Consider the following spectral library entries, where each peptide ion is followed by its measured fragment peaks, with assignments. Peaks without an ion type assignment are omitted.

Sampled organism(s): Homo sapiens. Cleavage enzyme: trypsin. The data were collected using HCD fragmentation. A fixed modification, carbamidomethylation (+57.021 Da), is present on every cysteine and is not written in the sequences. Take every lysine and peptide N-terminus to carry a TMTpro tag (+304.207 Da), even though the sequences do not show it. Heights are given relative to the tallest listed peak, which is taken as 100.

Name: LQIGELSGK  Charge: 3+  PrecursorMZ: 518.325
546.3583 = 100 "b(2)"
595.3747 = 79 "y(3)"
508.3426 = 60 "y(2)"
418.2998 = 49 "b(1)"
845.5045 = 45 "b(5)"
716.4623 = 34 "b(4)"
451.3208 = 33 "y(1)"
187.0712 = 25 "internal-GE"
659.4431 = 20 "b(3)"
305.2162 = 15 "whole tag"
817.5089 = 12 "a(5)"
390.3045 = 10 "a(1)"
708.4597 = 8 "y(4)"
173.1284 = 7 "internal-LS-28"
201.1233 = 7 "internal-LS"
159.0762 = 6 "internal-GE-28"
300.1549 = 5 "internal-IGE"
171.1134 = 5 "internal-IG"
631.4495 = 3 "a(3)"
145.0608 = 3 "internal-SG"
117.0661 = 3 "internal-SG-28"
Est. probability: 0.99

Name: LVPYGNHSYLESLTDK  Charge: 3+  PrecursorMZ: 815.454
110.0714 = 100 "Imm-H"
517.3687 = 78 "b(2)"
948.5496 = 56 "b(6)"
451.3219 = 46 "y(1)"
586.8237 = 42 "b(8)^2"
418.2999 = 42 "b(1)"
577.8184 = 38 "b(8)-18^2"
667.3964 = 37 "y(3)"
867.5132 = 27 "y(5)"
543.3079 = 26 "b(7)^2"
659.3499 = 23 "b(9)-18^2"
996.5560 = 22 "y(6)"
566.3490 = 19 "y(2)"
305.2158 = 16 "whole tag"
780.4821 = 14 "y(4)"
834.5075 = 14 "b(5)"
1109.6429 = 14 "y(7)"
1272.7013 = 11 "y(8)"
724.8968 = 10 "b(10)^2"
136.0757 = 9 "Imm-Y"
789.4160 = 8 "b(11)^2"
390.3055 = 8 "a(1)"
978.5461 = 8 "y(6)-18"
225.0981 = 7 "internal-HS"
823.9269 = 6 "b(12)-18^2"
1359.7396 = 6 "y(9)"
920.5557 = 6 "a(6)"
489.3747 = 6 "a(2)"
569.2460 = 5 "internal-PYGNH"
534.7979 = 5 "b(7)-17^2"
432.1883 = 5 "internal-PYGN"
251.1031 = 4 "internal-SY"
224.1143 = 4 "internal-NH-28"
656.2784 = 4 "internal-PYGNHS"
207.0880 = 4 "internal-HS-18"
534.3022 = 3 "b(7)-18^2"
252.1099 = 3 "internal-NH"
Est. probability: 0.99

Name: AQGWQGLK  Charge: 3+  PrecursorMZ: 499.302
159.0914 = 100 "Imm-W"
561.3325 = 84 "b(3)"
451.3212 = 61 "y(1)"
621.4263 = 47 "y(3)"
504.3113 = 34 "b(2)"
376.2528 = 27 "b(1)"
719.4168 = 20 "a(4)"
747.4116 = 17 "b(4)"
564.4048 = 14 "y(2)"
732.4584 = 13 "y(4)-17"
216.1130 = 9 "internal-GW-28"
244.1080 = 9 "internal-GW"
305.2152 = 8 "whole tag"
348.2579 = 6 "a(1)"
749.4852 = 6 "y(4)"
932.4921 = 6 "b(6)"
544.3068 = 5 "b(3)-17"
476.3169 = 5 "a(2)"
186.0873 = 4 "internal-QG"
533.3369 = 4 "a(3)"
875.4708 = 2 "b(5)"
731.4756 = 2 "y(4)-18"
158.0924 = 2 "internal-QG-28"
315.1445 = 1 "internal-WQ"
Est. probability: 0.99

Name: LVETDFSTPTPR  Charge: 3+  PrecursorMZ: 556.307
120.0806 = 100 "Imm-F"
517.3675 = 53 "b(2)"
418.2992 = 52 "b(1)"
470.2711 = 48 "y(4)"
862.4839 = 44 "b(5)"
646.4097 = 33 "b(3)"
658.3495 = 33 "y(6)"
255.1447 = 23 "y(2)-17"
571.3177 = 17 "y(5)"
305.2155 = 14 "whole tag"
272.1712 = 14 "y(2)"
805.4169 = 13 "y(7)"
175.1187 = 10 "y(1)"
390.3046 = 10 "a(1)"
235.1070 = 9 "internal-FS"
452.2602 = 9 "y(4)-18"
235.6392 = 9 "y(4)^2"
217.0817 = 7 "internal-TD"
747.4604 = 7 "b(4)"
729.4468 = 6 "b(4)-18"
920.4431 = 5 "y(8)"
844.4724 = 5 "b(5)-18"
618.4158 = 4 "a(3)"
373.2182 = 4 "y(3)"
217.0968 = 4 "internal-FS-18"
171.1124 = 4 "internal-TP-28"
199.1074 = 4 "internal-TP"
Est. probability: 0.90

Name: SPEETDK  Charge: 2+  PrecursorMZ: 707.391
392.2482 = 100 "b(1)"
1022.5320 = 85 "y(6)"
451.3215 = 59 "y(1)"
963.4588 = 36 "b(6)"
305.2162 = 32 "whole tag"
667.3950 = 30 "y(3)"
364.2536 = 28 "a(1)"
747.3843 = 24 "b(4)"
618.3423 = 22 "b(3)"
796.4378 = 21 "y(4)"
566.3480 = 20 "y(2)"
848.4373 = 10 "b(5)"
572.2190 = 10 "internal-PEETD"
227.1029 = 8 "internal-PE"
925.4786 = 8 "y(5)"
719.3904 = 7 "a(4)"
356.1452 = 7 "internal-PEE"
1004.5244 = 6 "y(6)-18"
590.3480 = 5 "a(3)"
698.3848 = 4 "p-18^2"
778.4282 = 4 "y(4)-18"
945.4427 = 4 "b(6)-18"
199.1076 = 3 "internal-PE-28"
Est. probability: 0.99

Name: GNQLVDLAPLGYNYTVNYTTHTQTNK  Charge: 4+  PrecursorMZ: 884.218
604.3389 = 100 "b(3)"
931.5183 = 92 "b(6)"
717.4233 = 47 "b(4)"
183.1492 = 30 "internal-PL-28"
1115.6393 = 29 "b(8)"
895.5187 = 24 "y(5)"
1044.6023 = 22 "b(7)"
268.1656 = 20 "internal-PLG"
1210.6165 = 17 "y(18)^2 13C"
816.4924 = 17 "b(5)"
666.4126 = 17 "y(3)"
451.3217 = 15 "y(1)"
1032.5781 = 15 "y(6)"
794.4706 = 15 "y(4)"
136.0756 = 13 "Imm-Y"
328.1879 = 12 "internal-LVD"
1105.5487 = 12 "y(16)^2 13C"
211.1441 = 12 "internal-PL"
110.0714 = 12 "Imm-H"
1234.6729 = 12 "y(8)"
1133.6265 = 11 "y(7)"
565.3647 = 11 "y(2)"
476.2810 = 11 "b(2)"
1210.1172 = 9 "y(18)^2"
856.4531 = 9 "y(12)^2"
1511.7786 = 9 "y(10)"
278.1136 = 8 "internal-YN"
995.5071 = 7 "y(14)^2 13C"
201.1234 = 7 "internal-TV"
756.3947 = 7 "y(10)^2"
1105.0468 = 7 "y(16)^2"
305.2152 = 7 "whole tag"
708.3344 = 6 "internal-PLGYNY"
545.2711 = 6 "internal-PLGYN"
1201.6080 = 6 "y(18)-17^2"
689.4281 = 6 "a(4)"
937.9824 = 6 "y(13)^2"
805.9271 = 6 "y(11)^2"
431.2286 = 5 "internal-PLGY"
700.3963 = 5 "b(4)-17"
362.2374 = 5 "b(1)"
576.3444 = 5 "a(3)"
995.0040 = 5 "y(14)^2"
215.1026 = 5 "internal-VD"
1397.7368 = 5 "y(9)"
777.4442 = 4 "y(4)-17"
1096.5377 = 4 "y(16)-17^2"
229.1182 = 4 "internal-DL"
516.7930 = 4 "y(6)^2"
250.1186 = 4 "internal-YN-28"
Est. probability: 0.99